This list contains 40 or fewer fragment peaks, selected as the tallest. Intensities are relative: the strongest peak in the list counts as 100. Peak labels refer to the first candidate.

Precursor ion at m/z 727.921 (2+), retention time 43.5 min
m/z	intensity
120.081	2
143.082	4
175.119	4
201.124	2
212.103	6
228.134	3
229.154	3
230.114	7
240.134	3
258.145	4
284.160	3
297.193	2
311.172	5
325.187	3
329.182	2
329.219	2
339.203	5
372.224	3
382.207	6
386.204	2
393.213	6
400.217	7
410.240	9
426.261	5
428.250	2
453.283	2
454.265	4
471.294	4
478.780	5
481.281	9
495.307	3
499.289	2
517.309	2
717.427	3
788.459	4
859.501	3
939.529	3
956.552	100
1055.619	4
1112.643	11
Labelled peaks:
mz,ion
175.119,y1 +R
517.309,y5
717.427,y7 +SL
788.459,y8 +A
859.501,y9 +A
956.552,y10 +P
478.780,y10++
1055.619,y11 +V
1112.643,y12 +G
143.082,b2 +AA
230.114,b3 +S
400.217,b5 +LG
499.289,b6 +V
372.224,y3-NH3
939.529,y10-NH3
212.103,b3-H2O
325.187,b4-H2O
382.207,b5-H2O
481.281,b6-H2O
471.294,a6
201.124,int(SL)
240.134,int(PAA)
258.145,int(SLG)
329.182,int(ASLG)
339.203,int(VPAA)
Proposed peptide: AASLGVPAASLGATLR, probability 0.99
Chemical formula: C63H111N19O20
Calculated mass: 1453.8253 Da
Source protein: RND transporter, hydrophobe/amphiphile efflux-1 (HAE1) family (MXAN_2967, Q1D847)
Location: 710-725
Residues whose order the peaks leave open: S10-L11, G12-L15

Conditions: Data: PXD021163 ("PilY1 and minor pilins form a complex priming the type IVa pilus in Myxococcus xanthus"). Sample from Myxococcus xanthus DK 1622. Recorded for this sample: strain: DK1622 derivative. The digestion used trypsin. Tandem mass spectra were obtained on Q Exactive.